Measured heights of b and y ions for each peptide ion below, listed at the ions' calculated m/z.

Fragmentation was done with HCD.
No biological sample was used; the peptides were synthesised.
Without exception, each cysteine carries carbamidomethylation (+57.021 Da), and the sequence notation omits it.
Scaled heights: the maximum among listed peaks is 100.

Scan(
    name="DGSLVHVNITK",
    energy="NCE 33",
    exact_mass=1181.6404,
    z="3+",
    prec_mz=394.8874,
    data={
    356.211: (100, "y6^2"),
    147.113: (64, "y1"),
    711.415: (58, "y6"),
    248.160: (56, "y2"),
    574.356: (50, "y5"),
    405.745: (46, "y7^2"),
    475.287: (39, "y4"),
    173.056: (30, "b2"),
    810.483: (17, "y7"),
    534.314: (15, "y10^2"),
    462.287: (11, "y8^2"),
    361.245: (10, "y3"),
    260.088: (8, "b3"),
    505.803: (8, "y9^2"),
    708.367: (5, "b7"),
    822.410: (5, "b8"),
    305.153: (3, "b6^2"),
    373.172: (3, "b4"),
    609.299: (2, "b6")
}
)

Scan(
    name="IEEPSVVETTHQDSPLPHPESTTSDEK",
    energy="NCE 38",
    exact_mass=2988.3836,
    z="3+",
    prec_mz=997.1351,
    data={
    993.437: (100, "y9"),
    243.134: (85, "b2"),
    1227.549: (34, "y11"),
    767.342: (24, "y7"),
    276.155: (22, "y2"),
    579.262: (19, "y5"),
    478.214: (19, "y4"),
    372.177: (14, "b3"),
    147.113: (14, "y1"),
    896.384: (11, "y8"),
    1524.718: (9, "y14"),
    680.310: (9, "y6"),
    391.182: (8, "y3"),
    1437.686: (7, "y13"),
    1130.496: (6, "y10"),
    1340.633: (5, "y12"),
    1003.458: (5, "y18^2"),
    614.278: (4, "y11^2"),
    565.752: (4, "y10^2"),
    1053.982: (4, "y19^2"),
    952.935: (3, "y17^2"),
    556.261: (3, "b5"),
    1639.745: (3, "y15")
}
)

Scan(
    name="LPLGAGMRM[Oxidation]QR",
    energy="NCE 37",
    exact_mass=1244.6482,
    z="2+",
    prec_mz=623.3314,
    data={
    211.144: (100, "b2"),
    175.119: (72, "y1"),
    566.789: (29, "y10^2"),
    303.178: (18, "y2"),
    324.228: (13, "b3"),
    796.450: (11, "b8"),
    381.250: (9, "b4"),
    606.314: (7, "y4"),
    922.435: (6, "y8"),
    1071.544: (6, "b10"),
    452.287: (5, "b5"),
    450.213: (5, "y3"),
    518.263: (5, "y9^2"),
    369.181: (4, "y5^2")
}
)

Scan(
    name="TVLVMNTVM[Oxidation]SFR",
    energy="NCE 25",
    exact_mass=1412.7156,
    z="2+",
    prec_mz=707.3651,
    data={
    1001.454: (100, "y8"),
    314.207: (81, "b3"),
    201.123: (63, "b2"),
    870.414: (58, "y7"),
    1100.523: (46, "y9"),
    413.276: (37, "b4"),
    1213.607: (26, "y10"),
    607.307: (23, "y10^2"),
    756.371: (19, "y6"),
    655.323: (16, "y5"),
    556.255: (14, "y4"),
    409.219: (11, "y3"),
    501.231: (10, "y8^2"),
    175.119: (7, "y1"),
    544.316: (6, "b5"),
    322.187: (5, "y2"),
    658.359: (4, "b6"),
    550.765: (4, "y9^2"),
    759.407: (2, "b7")
}
)

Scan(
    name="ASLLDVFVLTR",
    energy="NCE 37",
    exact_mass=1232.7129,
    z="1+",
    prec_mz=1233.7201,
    data={
    734.456: (100, "y6"),
    175.119: (37, "y1"),
    500.271: (35, "b5"),
    599.340: (20, "b6"),
    272.160: (14, "b3"),
    385.245: (12, "b4"),
    389.251: (11, "y3"),
    635.388: (11, "y5"),
    746.408: (11, "b7"),
    276.167: (10, "y2"),
    488.319: (9, "y4"),
    849.483: (6, "y7"),
    159.076: (3, "b2"),
    845.477: (3, "b8"),
    1075.651: (3, "y9"),
    962.567: (2, "y8"),
    1162.683: (1, "y10")
}
)

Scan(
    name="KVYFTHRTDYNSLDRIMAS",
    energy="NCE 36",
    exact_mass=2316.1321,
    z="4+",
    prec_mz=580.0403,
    data={
    106.050: (100, "y1"),
    692.340: (55, "y6"),
    177.087: (41, "y2"),
    632.983: (33, "b15^3"),
    714.358: (29, "b17^3"),
    574.796: (24, "b9^2"),
    713.349: (24, "b11^2"),
    656.328: (19, "b10^2"),
    805.424: (19, "y7"),
    228.171: (14, "b2"),
    670.678: (12, "b16^3"),
    577.313: (11, "y5"),
    756.865: (11, "b12^2"),
    892.456: (11, "y8"),
    475.902: (11, "b11^3"),
    383.533: (9, "b9^3"),
    391.234: (6, "b3"),
    738.037: (6, "b18^3"),
    504.913: (5, "b12^3"),
    932.510: (4, "b7"),
    948.971: (4, "b15^2"),
    538.302: (3, "b4"),
    870.921: (3, "b14^2"),
    437.888: (3, "b10^3"),
    308.127: (2, "y3"),
    517.283: (2, "b8^2")
}
)

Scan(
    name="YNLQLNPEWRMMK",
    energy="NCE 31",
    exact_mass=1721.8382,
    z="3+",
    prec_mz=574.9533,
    data={
    977.470: (100, "y7"),
    278.114: (96, "b2"),
    489.238: (92, "y7^2"),
    723.373: (75, "y11^2"),
    602.802: (52, "y9^2"),
    666.831: (41, "y10^2"),
    780.395: (36, "y12^2"),
    546.260: (36, "y8^2"),
    1091.512: (35, "y8"),
    391.198: (31, "b3"),
    751.374: (31, "y5"),
    1204.597: (25, "y9"),
    657.833: (22, "b10^2"),
    147.113: (19, "y1"),
    565.295: (13, "y4"),
    880.417: (9, "y6"),
    519.256: (7, "b4"),
    278.153: (5, "y2"),
    376.191: (4, "y5^2"),
    409.194: (4, "y3"),
    1332.655: (4, "y10"),
    205.101: (3, "y3^2"),
    632.340: (2, "b5")
}
)

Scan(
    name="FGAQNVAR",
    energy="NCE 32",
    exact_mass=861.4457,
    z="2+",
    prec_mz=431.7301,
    data={
    715.385: (100, "y7"),
    205.097: (53, "b2"),
    459.267: (48, "y4"),
    658.363: (41, "y6"),
    587.326: (39, "y5"),
    175.119: (18, "y1"),
    246.156: (17, "y2"),
    345.224: (12, "y3"),
    276.134: (8, "b3"),
    294.167: (2, "y5^2"),
    329.685: (1, "y6^2"),
    404.193: (1, "b4")
}
)

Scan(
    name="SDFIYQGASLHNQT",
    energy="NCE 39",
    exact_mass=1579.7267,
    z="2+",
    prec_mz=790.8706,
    data={
    350.135: (100, "b3"),
    203.066: (57, "b2"),
    499.226: (37, "y4"),
    362.167: (16, "y3"),
    827.401: (8, "y8"),
    463.219: (7, "b4"),
    612.310: (4, "y5"),
    699.342: (4, "y6"),
    1118.522: (4, "y10"),
    770.379: (2, "y7"),
    248.124: (1, "y2"),
    626.282: (1, "b5"),
    955.459: (1, "y9"),
    811.362: (1, "b7"),
    1231.607: (1, "y11")
}
)

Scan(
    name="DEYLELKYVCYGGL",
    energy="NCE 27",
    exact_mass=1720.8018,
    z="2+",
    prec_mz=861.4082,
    data={
    408.140: (100, "b3"),
    245.077: (85, "b2"),
    569.239: (60, "y5"),
    650.267: (51, "b5"),
    959.466: (50, "y8"),
    1153.578: (49, "b9"),
    409.208: (45, "y4"),
    1201.592: (43, "y10"),
    1072.550: (42, "y9"),
    189.123: (36, "y2"),
    246.145: (34, "y3"),
    521.224: (32, "b4"),
    1054.509: (32, "b8"),
    132.102: (31, "y1"),
    763.351: (29, "b6"),
    1314.676: (24, "y11"),
    1313.608: (21, "b10"),
    831.371: (11, "y7"),
    668.307: (11, "y6"),
    891.446: (7, "b7"),
    1477.740: (6, "y12"),
    657.308: (5, "b10^2"),
    767.350: (5, "b12^2"),
    577.292: (3, "b9^2"),
    1476.672: (3, "b11"),
    527.758: (3, "b8^2")
}
)